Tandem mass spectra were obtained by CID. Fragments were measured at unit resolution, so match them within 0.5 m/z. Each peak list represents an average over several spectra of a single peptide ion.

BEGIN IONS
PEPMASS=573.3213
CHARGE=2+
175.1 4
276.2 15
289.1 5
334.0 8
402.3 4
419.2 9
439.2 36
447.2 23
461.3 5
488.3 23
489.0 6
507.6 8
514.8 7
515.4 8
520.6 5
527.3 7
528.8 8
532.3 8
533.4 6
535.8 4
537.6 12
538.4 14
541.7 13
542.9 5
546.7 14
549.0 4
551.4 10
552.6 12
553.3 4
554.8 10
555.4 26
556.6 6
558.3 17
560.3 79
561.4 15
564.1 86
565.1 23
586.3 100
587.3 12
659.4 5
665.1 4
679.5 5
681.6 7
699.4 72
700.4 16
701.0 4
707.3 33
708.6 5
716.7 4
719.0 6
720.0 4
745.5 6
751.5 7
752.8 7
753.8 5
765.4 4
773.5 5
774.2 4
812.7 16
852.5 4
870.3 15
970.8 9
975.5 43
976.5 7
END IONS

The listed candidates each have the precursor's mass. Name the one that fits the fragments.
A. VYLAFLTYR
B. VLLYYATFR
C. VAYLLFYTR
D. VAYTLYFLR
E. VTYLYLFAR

Candidate C. b and y ion matches: 7 for A, 2 for B, 13 for C, 5 for D and 2 for E.

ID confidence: confident
Peak identities: 175.1 y1; 276.2 y2; 334.0 b3; 419.2 a4; 439.2 y3; 447.2 b4; 488.3 y7(2+); 532.3 a5; 560.3 b5; 561.4 b5 isotope; 564.1 precursor-18(2+); 586.3 y4; 587.3 y4 isotope; 699.4 y5; 700.4 y5 isotope; 707.3 b6; 852.5 b7-18; 870.3 b7; 975.5 y7; 976.5 y7 isotope